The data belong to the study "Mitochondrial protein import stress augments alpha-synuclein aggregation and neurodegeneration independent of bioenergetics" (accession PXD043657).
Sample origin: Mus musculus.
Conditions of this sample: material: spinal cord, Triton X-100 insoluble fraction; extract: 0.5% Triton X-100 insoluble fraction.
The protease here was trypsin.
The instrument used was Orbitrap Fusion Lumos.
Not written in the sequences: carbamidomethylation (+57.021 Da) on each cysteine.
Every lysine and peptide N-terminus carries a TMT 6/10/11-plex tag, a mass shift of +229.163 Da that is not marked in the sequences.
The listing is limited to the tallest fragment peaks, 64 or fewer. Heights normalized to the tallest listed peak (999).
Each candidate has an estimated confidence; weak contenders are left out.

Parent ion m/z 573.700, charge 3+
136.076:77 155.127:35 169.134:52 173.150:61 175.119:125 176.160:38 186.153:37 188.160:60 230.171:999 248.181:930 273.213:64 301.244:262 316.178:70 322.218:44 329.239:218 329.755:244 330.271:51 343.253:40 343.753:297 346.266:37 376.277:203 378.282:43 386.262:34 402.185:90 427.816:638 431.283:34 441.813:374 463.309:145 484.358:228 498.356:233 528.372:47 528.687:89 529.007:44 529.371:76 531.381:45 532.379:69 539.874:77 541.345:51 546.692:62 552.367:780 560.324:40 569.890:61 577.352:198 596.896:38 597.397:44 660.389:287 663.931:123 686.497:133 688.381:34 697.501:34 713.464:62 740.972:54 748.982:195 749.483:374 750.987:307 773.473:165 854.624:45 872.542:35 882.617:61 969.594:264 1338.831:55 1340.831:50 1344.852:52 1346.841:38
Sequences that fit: {"VKPVLM(ox)NSK": "99%"}
Modifications: oxidation on M6
Explained intensity: 48%
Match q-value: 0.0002
Source protein: Epidermal growth factor receptor substrate 15-like 1 (Eps15l1, Q60902)
Protein positions: 150-158
Species: Mus musculus
Order taken from the database: P3-V4
What each peak is:
136.076 77 n/a
155.127 35 n/a
169.134 52 n/a
173.150 61 n/a
175.119 125 n/a
176.160 38 n/a
186.153 37 n/a
188.160 60 n/a
230.171 999 cleaved tag
248.181 930 n/a
273.213 64 n/a
301.244 262 a1+
316.178 70 n/a
322.218 44 n/a
329.239 218 b1+
329.755 244 n/a
330.271 51 n/a
343.253 40 n/a
343.753 297 b2++
346.266 37 n/a
376.277 203 y1+
378.282 43 n/a
386.262 34 n/a
402.185 90 n/a
427.816 638 n/a
431.283 34 n/a
441.813 374 b4++
463.309 145 y2+
484.358 228 n/a
498.356 233 b5++
528.372 47 n/a
528.687 89 n/a
529.007 44 n/a
529.371 76 n/a
531.381 45 n/a
532.379 69 n/a
539.874 77 n/a
541.345 51 n/a
546.692 62 n/a
552.367 780 parent-CH4SO+++
560.324 40 y3-NH3+
569.890 61 n/a
577.352 198 y3+
596.896 38 n/a
597.397 44 n/a
660.389 287 y4-CH4SO+
663.931 123 n/a
686.497 133 b2+
688.381 34 n/a
697.501 34 n/a
713.464 62 n/a
740.972 54 n/a
748.982 195 n/a
749.483 374 n/a
750.987 307 n/a
773.473 165 y5-CH4SO+
854.624 45 a4+
872.542 35 y6-CH4SO+
882.617 61 b4+
969.594 264 y7-CH4SO+
1338.831 55 n/a
1340.831 50 n/a
1344.852 52 n/a
1346.841 38 n/a